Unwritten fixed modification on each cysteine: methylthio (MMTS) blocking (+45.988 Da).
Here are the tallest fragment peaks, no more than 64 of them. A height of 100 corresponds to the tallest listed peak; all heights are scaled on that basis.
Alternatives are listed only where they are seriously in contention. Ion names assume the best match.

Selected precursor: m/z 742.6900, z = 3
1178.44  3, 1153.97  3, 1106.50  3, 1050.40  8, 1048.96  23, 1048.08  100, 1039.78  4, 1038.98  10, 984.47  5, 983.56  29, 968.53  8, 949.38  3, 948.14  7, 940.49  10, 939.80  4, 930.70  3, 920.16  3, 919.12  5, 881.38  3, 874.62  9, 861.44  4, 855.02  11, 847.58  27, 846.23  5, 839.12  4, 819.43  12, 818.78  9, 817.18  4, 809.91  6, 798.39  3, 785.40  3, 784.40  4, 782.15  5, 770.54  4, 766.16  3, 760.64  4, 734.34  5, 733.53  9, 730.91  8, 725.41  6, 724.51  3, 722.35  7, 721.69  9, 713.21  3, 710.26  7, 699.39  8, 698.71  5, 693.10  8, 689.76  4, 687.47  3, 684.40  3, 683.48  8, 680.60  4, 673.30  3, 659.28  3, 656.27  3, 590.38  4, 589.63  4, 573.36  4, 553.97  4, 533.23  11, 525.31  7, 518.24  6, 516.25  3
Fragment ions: 518.24: y4; 861.44: y7; 721.69: y14++; 770.54: y15++; 818.78: y16++; 847.58: y17++; 533.23: b5; 590.38: b6; 687.47: b7; 784.40: b8; 881.38: b9; 1106.50: b12; 855.02: b18++; 983.56: b20++; 1048.08: b21++; 1038.98: b21-H2O++; 785.40: b8 isotope
Shortlist:
  LYAGQGPPPPAGGDSDDLKEEL (confidence 99%)
Mods: none | Chemical formula: C97H148N24O36 | Theoretical neutral mass: 2225.0488 Da | Protein: Endoplasmic reticulum chaperone BIP (BEMITA_LOCUS3985, A0A7S5HGP9) | Protein's organism: Bemisia tabaci | Order not shown by the fragments: L1-Q5, P10-G12, G13-S15, D16-L18, K19-E20

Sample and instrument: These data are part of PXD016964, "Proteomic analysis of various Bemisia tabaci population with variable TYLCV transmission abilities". Organism(s): Bemisia tabaci. Experimental condition: material: whole adult insects; medium: cotton seedlings. Digestion enzyme: trypsin. Spectrometer: LTQ Orbitrap Velos. MS2 resolution: low (0.5 m/z tolerance).